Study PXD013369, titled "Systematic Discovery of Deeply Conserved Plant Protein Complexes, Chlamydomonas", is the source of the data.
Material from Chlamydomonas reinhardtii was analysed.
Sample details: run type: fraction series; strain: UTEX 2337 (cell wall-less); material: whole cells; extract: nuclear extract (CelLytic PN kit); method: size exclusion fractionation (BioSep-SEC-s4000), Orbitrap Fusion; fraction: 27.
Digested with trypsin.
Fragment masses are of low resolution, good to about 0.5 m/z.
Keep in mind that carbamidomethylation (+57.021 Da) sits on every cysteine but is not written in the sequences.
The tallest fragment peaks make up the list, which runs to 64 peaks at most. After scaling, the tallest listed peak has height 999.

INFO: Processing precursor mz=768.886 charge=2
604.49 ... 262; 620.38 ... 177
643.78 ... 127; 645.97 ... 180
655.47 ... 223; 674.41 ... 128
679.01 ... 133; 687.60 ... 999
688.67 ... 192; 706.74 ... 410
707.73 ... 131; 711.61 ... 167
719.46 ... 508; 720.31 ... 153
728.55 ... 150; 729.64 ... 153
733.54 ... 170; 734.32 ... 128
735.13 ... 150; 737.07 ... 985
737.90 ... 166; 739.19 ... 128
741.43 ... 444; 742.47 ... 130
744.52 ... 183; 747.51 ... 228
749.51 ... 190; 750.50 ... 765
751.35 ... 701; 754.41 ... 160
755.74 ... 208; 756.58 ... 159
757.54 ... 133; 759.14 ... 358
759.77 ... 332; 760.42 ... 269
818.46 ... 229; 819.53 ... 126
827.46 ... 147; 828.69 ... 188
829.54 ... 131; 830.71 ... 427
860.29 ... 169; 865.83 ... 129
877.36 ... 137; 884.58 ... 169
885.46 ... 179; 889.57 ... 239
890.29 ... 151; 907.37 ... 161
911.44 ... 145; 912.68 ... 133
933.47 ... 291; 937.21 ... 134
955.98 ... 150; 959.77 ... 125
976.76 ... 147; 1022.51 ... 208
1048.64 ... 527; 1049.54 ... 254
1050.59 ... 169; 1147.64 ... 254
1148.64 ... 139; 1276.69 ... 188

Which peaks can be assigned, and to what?
620.38 = y5; 719.46 = y6; 933.47 = y8; 1048.64 = y9; 1147.64 = y10; 1276.69 = y11; 687.60 = y12(2+); 604.49 = b5; 818.46 = y7 or b7; 759.77 = precursor-H2O(2+); 720.31 = y6 M+1; 1049.54 = y9 M+1; 1148.64 = y10 M+1

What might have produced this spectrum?
1. YPEVDDVVM[Oxidation]VQVK (99%)

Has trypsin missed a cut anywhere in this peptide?
None present.

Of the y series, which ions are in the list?
y5, y6, y8, y9, y10, y11 and y12.

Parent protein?
S1 motif domain-containing protein (CHLRE_12g490000v5, A0A2K3D261), residues 14 to 26.